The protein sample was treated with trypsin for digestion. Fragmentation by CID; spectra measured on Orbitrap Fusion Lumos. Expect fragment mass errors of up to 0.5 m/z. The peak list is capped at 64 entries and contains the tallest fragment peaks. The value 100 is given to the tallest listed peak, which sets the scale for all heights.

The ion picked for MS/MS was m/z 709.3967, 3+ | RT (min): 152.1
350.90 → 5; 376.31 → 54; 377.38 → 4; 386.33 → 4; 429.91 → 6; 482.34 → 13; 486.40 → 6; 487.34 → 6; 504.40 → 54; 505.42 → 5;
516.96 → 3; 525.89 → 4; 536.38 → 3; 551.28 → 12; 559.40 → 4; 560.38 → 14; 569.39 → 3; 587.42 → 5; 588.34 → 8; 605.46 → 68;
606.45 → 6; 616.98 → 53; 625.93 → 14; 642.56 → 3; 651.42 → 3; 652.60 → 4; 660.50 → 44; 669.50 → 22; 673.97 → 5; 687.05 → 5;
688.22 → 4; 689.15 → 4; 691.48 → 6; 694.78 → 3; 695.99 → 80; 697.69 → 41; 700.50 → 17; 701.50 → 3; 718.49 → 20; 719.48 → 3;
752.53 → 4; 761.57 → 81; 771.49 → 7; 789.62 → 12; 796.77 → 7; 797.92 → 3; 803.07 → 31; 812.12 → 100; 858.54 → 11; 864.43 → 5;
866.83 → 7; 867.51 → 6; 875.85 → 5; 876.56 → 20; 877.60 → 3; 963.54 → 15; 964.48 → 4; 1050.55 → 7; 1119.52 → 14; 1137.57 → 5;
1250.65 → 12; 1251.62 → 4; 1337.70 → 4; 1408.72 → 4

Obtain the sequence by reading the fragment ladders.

Taking the precursor at m/z 709.3967 with its charge of 3+, we get a neutral mass of 2125.168 Da.

y ladder (C-terminus first), start = water + proton (19.018):
y1 376.31: +357.29 = K(+229.16)
y2 504.40: +128.09 = Q
y3 605.46: +101.06 = T
y4 718.49: +113.03 = L/I
y5 789.62: +71.13 = A
y6 876.56: +86.94 = S
What remains between the final y ion and the whole peptide (MH+)? 1249.62 = residues not identified by this step

In the b series, reading runs from the N-terminus and begins at a proton (1.007):
b? 864.43: +863.42 = residues not identified by this step
b? 963.54: +99.11 = V
b? 1050.55: +87.01 = S
b? 1137.57: +87.02 = S
b? 1250.65: +113.08 = L/I
b? 1337.70: +87.05 = S
b? 1408.72: +71.02 = A

Putting the steps together: {863.42}VSSLSALTQK(+229.16). This is not a full sequence. L is written for L/I.

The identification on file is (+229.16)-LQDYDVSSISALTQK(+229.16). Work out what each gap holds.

Gap 863.42 -> (+229.16)-LQDYD (863.423)
Total: 2125.167 Da calculated, 2125.168 Da from the precursor.

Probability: 0.99
Peak identities: b13^2+ = 812.12 | b12^2+ = 761.57 | b11-H2O^2+ = 695.99 | y3 = 605.46 | y1 = 376.31 | y2 = 504.40 | b9-H2O^2+ = 616.98 | b10-H2O^2+ = 660.50 | b13-H2O^2+ = 803.07 | b10^2+ = 669.50 | y6 = 876.56 | y4 = 718.49 | y4-H2O = 700.50 | b6 = 963.54 | b8-H2O = 1119.52 | b9^2+ = 625.93 | b8-H2O^2+ = 560.38 | b6^2+ = 482.34 | y5 = 789.62 | b9 = 1250.65 | y6-H2O = 858.54 | y3-NH3 = 588.34 | b7 = 1050.55 | y3 13C = 606.45 | y2-NH3 = 487.34 | y3-H2O = 587.42 | b8 = 1137.57 | y2 13C = 505.42 | b5 = 864.43 | b12-H2O^2+ = 752.53 | b11 = 1408.72 | b7^2+ = 525.89 | b10 = 1337.70 | b9 13C = 1251.62 | y1 13C = 377.38 | b6 13C = 964.48 | y4 13C = 719.48 | y6 13C = 877.60